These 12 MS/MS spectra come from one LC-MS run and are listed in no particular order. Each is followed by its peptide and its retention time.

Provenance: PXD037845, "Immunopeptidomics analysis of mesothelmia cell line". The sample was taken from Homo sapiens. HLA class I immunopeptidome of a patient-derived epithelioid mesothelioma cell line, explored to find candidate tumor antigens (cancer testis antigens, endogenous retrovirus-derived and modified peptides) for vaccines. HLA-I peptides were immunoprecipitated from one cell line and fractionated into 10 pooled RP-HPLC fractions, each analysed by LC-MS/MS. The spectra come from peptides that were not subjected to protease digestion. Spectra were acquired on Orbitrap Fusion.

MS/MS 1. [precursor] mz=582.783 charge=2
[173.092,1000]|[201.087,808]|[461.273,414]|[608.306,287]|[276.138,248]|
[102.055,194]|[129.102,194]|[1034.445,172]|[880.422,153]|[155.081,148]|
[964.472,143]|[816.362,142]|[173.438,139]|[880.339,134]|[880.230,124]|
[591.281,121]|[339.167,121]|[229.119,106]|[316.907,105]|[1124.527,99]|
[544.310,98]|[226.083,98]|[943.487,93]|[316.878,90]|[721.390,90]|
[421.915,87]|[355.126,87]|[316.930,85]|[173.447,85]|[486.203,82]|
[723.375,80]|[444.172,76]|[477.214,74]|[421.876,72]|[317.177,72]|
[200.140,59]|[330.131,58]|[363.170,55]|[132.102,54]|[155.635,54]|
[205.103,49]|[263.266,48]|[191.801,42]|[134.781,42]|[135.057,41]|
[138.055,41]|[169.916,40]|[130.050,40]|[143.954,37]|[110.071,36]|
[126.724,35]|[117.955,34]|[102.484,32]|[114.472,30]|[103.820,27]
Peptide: AEENIM[+15.9949]KSNI 99%
What each peak is: 102.06 (imm. E), 132.10 (y1), 173.09 (a2), 201.09 (b2), 229.12 (y2-NH3), 276.14 (M[+15.9949]K internal), 330.13 (b3), 363.17 (M[+15.9949]KS internal), 444.17 (b4), 461.27 (y4), 477.21 (M[+15.9949]KSN internal), 544.31 (y5-CH4SO), 591.28 (y5-NH3), 608.31 (y5), 721.39 (y6), 964.47 (y8)
Eluted at 27.0 min

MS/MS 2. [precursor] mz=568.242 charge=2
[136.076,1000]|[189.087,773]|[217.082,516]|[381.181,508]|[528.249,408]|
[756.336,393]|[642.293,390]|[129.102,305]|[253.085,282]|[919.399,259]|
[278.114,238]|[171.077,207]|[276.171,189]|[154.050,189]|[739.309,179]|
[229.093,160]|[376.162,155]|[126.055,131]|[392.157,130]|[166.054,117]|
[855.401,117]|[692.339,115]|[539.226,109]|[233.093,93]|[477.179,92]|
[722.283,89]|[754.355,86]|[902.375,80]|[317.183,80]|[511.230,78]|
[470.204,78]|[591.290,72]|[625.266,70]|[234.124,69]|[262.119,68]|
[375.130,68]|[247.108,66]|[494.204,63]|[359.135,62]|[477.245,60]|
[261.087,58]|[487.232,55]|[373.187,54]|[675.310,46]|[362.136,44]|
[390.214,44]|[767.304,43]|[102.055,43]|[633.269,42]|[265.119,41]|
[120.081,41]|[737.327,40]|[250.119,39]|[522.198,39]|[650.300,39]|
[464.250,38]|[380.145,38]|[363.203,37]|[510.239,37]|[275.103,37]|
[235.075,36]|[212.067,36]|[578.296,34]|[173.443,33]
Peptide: SEYNNFKSM[+15.9949] 99%
What each peak is: 102.06 (imm. E), 120.08 (imm. F), 136.08 (imm. Y), 166.05 (y1), 189.09 (a2), 217.08 (b2), 229.09 (NN internal), 234.12 (NF-CO internal), 235.08 (y2-H2O), 250.12 (YN-CO internal), 253.09 (y2), 262.12 (NF internal), 276.17 (FK internal), 278.11 (YN internal), 317.18 (y3-CH4SO), 362.14 (b3-H2O), 363.20 (FKS internal), 376.16 (NNF internal), 380.15 (b3), 381.18 (y3), 390.21 (NFK internal), 392.16 (YNN internal), 464.25 (y4-CH4SO), 477.25 (NFKS internal), 510.24 (y4-H2O), 528.25 (y4), 539.23 (YNNF internal), 578.30 (y5-CH4SO), 625.27 (y5-NH3), 642.29 (y5), 692.34 (y6-CH4SO), 739.31 (y6-NH3), 756.34 (y6), 855.40 (y7-CH4SO), 902.38 (y7-NH3), 919.40 (y7)
Eluted at 27.3 min

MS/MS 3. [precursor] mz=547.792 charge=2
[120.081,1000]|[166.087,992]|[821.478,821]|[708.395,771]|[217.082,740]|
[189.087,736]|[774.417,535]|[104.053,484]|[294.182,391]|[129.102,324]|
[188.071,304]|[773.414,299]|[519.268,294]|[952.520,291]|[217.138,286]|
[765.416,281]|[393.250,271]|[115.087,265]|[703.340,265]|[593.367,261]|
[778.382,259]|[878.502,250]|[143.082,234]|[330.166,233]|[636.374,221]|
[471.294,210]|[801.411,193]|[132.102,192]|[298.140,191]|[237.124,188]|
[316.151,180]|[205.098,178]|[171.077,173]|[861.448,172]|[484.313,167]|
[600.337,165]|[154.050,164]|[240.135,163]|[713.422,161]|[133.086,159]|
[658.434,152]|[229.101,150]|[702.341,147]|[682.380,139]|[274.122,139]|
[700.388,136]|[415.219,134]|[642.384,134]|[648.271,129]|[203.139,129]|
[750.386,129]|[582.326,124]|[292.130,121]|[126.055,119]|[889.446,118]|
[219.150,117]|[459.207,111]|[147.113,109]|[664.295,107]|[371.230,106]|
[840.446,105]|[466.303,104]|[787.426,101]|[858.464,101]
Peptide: SEIEKLSAAF 99%
What each peak is: 120.08 (imm. F), 166.09 (y1), 189.09 (a2), 217.08 (b2), 237.12 (y2), 330.17 (b3), 371.23 (IEK internal), 459.21 (b4), 484.31 (IEKL internal), 636.37 (y6), 682.38 (b6-H2O), 700.39 (b6), 765.42 (y7), 787.43 (b7), 840.45 (b8-H2O), 858.46 (b8), 878.50 (y8)
Eluted at 109.0 min

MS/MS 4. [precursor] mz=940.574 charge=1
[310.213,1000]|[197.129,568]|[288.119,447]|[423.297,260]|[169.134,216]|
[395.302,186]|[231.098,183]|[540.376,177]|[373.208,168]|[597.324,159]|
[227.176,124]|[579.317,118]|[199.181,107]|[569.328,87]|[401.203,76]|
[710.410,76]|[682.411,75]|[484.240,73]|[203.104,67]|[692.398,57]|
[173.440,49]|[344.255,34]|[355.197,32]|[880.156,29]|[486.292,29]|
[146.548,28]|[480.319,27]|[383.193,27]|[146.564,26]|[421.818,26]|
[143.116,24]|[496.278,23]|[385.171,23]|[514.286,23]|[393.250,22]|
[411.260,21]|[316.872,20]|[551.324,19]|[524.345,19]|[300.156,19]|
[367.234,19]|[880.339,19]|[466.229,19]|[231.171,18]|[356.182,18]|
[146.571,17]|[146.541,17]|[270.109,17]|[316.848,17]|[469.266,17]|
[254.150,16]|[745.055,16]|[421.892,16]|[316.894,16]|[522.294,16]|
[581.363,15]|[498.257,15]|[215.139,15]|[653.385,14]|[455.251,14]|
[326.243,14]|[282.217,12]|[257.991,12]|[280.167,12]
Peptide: TEGIPVLIV 99%
What each peak is: 203.10 (a2), 231.10 (b2), 231.17 (y2), 288.12 (b3), 300.16 (EGI internal), 310.21 (IPV internal), 326.24 (y3-H2O), 344.26 (y3), 367.23 (GIPV internal), 373.21 (a4), 383.19 (b4-H2O), 401.20 (b4), 423.30 (IPVL internal), 498.26 (b5), 540.38 (y5), 569.33 (a6), 579.32 (b6-H2O), 597.32 (b6), 682.41 (a7), 692.40 (b7-H2O), 710.41 (b7)
Eluted at 95.1 min

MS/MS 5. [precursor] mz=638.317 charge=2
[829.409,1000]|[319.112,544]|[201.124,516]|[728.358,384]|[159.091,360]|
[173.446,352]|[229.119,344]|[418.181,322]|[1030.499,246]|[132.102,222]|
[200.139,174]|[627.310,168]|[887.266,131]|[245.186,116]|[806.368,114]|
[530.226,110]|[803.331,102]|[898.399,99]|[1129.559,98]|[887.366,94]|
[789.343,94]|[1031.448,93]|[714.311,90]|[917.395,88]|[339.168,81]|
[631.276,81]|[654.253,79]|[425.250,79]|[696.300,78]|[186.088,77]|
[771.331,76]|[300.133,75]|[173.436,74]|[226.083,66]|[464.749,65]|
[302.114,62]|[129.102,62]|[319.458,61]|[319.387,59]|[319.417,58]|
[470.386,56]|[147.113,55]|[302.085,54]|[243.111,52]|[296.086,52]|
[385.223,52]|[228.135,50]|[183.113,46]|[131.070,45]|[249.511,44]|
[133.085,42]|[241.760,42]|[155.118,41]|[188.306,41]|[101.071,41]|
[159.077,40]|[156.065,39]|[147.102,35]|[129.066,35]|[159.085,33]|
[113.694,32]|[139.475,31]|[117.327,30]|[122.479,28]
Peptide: VEWDTTGQNLI 99%
What each peak is: 101.07 (imm. Q), 132.10 (y1), 159.09 (imm. W), 201.12 (a2), 229.12 (b2), 245.19 (y2), 300.13 (GQN internal), 530.23 (b4), 631.28 (b5), 714.31 (b6-H2O), 771.33 (b7-H2O), 789.34 (b7), 917.40 (b8), 1030.50 (y9-NH3), 1031.45 (b9)
Eluted at 82.6 min

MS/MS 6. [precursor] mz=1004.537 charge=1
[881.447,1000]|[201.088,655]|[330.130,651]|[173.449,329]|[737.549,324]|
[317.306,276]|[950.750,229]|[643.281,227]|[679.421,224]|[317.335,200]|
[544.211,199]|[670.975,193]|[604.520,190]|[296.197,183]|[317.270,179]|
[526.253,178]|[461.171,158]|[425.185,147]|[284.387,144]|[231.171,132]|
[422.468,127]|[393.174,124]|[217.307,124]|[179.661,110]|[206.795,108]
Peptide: AEEMVTLLV 95%
What each peak is: 201.09 (b2), 231.17 (y2), 330.13 (b3), 461.17 (b4), 643.28 (b6-H2O)
Eluted at 92.0 min

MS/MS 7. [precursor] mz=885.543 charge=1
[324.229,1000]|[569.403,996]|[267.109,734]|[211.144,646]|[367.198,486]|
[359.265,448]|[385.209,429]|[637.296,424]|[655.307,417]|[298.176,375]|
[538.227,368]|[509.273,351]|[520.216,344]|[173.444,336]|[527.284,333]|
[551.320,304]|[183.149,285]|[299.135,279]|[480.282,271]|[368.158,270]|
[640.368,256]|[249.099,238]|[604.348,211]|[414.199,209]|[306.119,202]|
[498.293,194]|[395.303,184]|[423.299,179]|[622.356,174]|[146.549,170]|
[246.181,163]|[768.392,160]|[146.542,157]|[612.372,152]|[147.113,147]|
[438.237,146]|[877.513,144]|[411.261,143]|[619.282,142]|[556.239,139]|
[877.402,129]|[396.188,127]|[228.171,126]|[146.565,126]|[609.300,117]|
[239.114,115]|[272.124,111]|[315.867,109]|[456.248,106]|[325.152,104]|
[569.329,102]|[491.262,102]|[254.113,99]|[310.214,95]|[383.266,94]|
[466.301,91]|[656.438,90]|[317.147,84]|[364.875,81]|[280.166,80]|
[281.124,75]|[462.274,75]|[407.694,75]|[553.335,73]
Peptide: AASSPLLVK 99%
What each peak is: 147.11 (y1), 228.17 (y2-H2O), 246.18 (y2), 254.11 (SSP-H2O internal), 272.12 (SSP internal), 280.17 (SPL-H2O internal), 298.18 (SPL internal), 299.14 (b4-H2O), 317.15 (b4), 324.23 (PLL internal), 359.27 (y3), 385.21 (SSPL internal), 396.19 (b5-H2O), 411.26 (SPLL internal), 414.20 (b5), 423.30 (PLLV internal), 509.27 (b6-H2O), 527.28 (b6), 569.40 (y5), 612.37 (a7), 622.36 (b7-H2O), 640.37 (b7), 656.44 (y6)
Eluted at 34.2 min

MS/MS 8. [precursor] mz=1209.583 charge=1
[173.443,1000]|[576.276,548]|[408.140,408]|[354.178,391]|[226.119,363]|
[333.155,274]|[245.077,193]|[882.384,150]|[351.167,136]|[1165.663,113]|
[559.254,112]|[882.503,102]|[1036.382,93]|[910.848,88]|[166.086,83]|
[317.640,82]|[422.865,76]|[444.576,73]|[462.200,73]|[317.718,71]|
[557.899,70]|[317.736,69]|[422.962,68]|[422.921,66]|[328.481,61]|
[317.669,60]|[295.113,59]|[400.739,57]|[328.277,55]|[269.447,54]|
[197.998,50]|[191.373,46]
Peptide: DEYLIPQQGF 99%
What each peak is: 166.09 (y1), 245.08 (b2), 333.16 (y3-H2O), 351.17 (y3), 354.18 (PQQ internal), 408.14 (b3), 559.25 (y5-NH3), 576.28 (y5)
Eluted at 90.1 min

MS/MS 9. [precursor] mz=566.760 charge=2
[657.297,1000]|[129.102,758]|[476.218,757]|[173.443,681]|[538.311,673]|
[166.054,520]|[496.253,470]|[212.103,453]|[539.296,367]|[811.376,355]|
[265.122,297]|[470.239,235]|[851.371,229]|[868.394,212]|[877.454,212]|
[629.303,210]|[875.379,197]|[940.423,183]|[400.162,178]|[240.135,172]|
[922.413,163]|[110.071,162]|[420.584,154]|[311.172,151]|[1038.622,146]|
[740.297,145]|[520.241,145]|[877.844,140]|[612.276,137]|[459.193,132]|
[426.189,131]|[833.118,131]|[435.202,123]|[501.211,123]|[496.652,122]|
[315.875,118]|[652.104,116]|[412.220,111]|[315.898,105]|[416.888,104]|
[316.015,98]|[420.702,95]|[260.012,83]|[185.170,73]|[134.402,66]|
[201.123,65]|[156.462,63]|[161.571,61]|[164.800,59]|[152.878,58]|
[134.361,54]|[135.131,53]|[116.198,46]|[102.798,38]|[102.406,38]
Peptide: KEFDHPNVM[+15.9949] 99%
What each peak is: 110.07 (imm. H), 166.05 (y1), 201.12 (y2-CH4SO), 240.14 (b2-H2O), 265.12 (y2), 311.17 (PNV internal), 400.16 (FDH internal), 412.22 (y4-CH4SO), 426.19 (b7-NH3^2+), 459.19 (y4-NH3), 476.22 (y4), 520.24 (b4), 629.30 (a5), 657.30 (b5), 811.38 (y7-CH4SO), 851.37 (b7-NH3), 868.39 (b7), 875.38 (y7), 940.42 (y8-CH4SO)
Eluted at 33.5 min

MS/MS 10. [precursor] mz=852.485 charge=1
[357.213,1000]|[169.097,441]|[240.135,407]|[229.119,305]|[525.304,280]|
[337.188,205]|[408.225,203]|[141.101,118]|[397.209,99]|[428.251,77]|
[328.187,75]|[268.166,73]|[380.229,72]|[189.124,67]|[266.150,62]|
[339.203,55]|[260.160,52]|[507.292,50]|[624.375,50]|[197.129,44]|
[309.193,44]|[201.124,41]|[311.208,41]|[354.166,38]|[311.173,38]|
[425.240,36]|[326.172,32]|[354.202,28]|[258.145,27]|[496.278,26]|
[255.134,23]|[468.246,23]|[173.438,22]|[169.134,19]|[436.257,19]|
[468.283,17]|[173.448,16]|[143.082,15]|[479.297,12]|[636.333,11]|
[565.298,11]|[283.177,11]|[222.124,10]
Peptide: VEVPAPAAV 99%
What each peak is: 143.08 (AA internal), 169.10 (PA internal), 169.13 (VP-CO internal), 189.12 (y2), 197.13 (VP internal), 201.12 (a2), 229.12 (b2), 240.14 (APA internal), 260.16 (y3), 266.15 (PAP internal), 268.17 (VPA internal), 311.17 (APAA internal), 326.17 (EVP internal), 328.19 (b3), 337.19 (PAPA internal), 339.20 (y4-H2O), 357.21 (y4), 397.21 (EVPA internal), 408.23 (PAPAA internal), 425.24 (b4), 428.25 (y5), 468.28 (a5), 496.28 (b5), 525.30 (y6), 624.38 (y7)
Eluted at 56.0 min

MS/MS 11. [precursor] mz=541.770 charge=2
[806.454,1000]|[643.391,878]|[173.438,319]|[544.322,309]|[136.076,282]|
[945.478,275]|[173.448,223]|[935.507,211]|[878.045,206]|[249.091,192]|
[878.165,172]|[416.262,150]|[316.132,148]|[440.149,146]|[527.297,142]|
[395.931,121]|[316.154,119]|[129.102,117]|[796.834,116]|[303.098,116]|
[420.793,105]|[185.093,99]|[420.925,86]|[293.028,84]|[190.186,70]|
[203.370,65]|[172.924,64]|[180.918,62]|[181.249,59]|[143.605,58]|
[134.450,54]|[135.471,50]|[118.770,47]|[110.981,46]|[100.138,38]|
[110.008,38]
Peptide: M[+15.9949]EYVQRQI 99%
What each peak is: 136.08 (imm. Y), 249.09 (a2), 416.26 (y3), 440.15 (b3), 527.30 (y4-NH3), 544.32 (y4), 643.39 (y5), 806.45 (y6)
Eluted at 31.2 min

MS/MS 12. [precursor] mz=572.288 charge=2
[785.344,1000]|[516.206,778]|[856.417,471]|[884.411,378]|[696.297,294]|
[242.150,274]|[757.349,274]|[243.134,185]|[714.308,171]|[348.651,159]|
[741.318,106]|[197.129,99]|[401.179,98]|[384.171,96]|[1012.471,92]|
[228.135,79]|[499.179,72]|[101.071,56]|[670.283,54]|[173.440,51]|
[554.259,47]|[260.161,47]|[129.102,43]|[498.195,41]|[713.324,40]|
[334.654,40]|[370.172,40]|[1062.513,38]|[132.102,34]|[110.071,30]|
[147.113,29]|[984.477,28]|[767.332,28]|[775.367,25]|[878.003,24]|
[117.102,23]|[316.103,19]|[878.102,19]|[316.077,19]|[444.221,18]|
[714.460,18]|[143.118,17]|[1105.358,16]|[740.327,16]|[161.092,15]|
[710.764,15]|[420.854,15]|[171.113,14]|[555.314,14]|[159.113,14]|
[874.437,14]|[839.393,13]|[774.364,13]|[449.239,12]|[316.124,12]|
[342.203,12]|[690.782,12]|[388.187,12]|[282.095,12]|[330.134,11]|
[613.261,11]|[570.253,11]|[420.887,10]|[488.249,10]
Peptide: REDDPTAVQI 99%
What each peak is: 101.07 (imm. Q), 132.10 (y1), 143.12 (AV-CO internal), 171.11 (AV internal), 228.14 (VQ internal), 242.15 (y2-H2O), 243.13 (y2-NH3), 260.16 (y2), 342.20 (y3-NH3), 348.65 (b6-H2O^2+), 384.17 (b7-H2O^2+), 401.18 (b3), 498.20 (b4-H2O), 499.18 (b4-NH3), 516.21 (b4), 613.26 (b5), 696.30 (b6-H2O), 714.31 (b6), 757.35 (a7), 767.33 (b7-H2O), 785.34 (b7), 856.42 (a8), 884.41 (b8), 984.48 (a9), 1012.47 (b9)
Eluted at 45.3 min